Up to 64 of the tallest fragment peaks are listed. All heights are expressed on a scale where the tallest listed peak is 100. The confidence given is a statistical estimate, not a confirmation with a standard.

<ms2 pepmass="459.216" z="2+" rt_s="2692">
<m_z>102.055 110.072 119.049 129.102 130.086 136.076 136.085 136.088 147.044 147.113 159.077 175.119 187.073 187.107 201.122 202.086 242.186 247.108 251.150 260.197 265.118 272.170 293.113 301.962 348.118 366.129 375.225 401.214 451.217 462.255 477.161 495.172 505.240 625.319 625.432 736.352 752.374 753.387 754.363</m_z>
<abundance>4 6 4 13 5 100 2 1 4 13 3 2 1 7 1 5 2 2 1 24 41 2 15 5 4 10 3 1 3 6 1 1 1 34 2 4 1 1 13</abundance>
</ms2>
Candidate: YEYSDLK
P(correct): 99%
Other contenders: none in contention
Chemical formula: C42H60N8O15
Intensity explained: 84%
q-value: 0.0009
Neutral mass: 916.417 Da
Annotation: imm(E) = 102.055, y(1)-H2O+ = 129.102, y(1)-NH3+ = 130.086, imm(Y) = 136.076, y(1)+ = 147.113, y(2)-H2O+ = 242.186, y(2)+ = 260.197, a(2)+ = 265.118, b(2)+ = 293.113, internal YSD-H2O = 348.118, internal YSD = 366.129, y(3)+ = 375.225, y(4)+ = 462.255, internal EYSD = 495.172, y(5)+ = 625.319, y(6)-H2O+ = 736.352, y(6)+ = 754.363

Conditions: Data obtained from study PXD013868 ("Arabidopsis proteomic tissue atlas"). The sample analysed here came from Arabidopsis thaliana. Sample conditions: strain: Columbia-0; genotype: wild type. Protein cleavage by trypsin. Mass spectrometer: Q Exactive HF. Fragmentation method: HCD.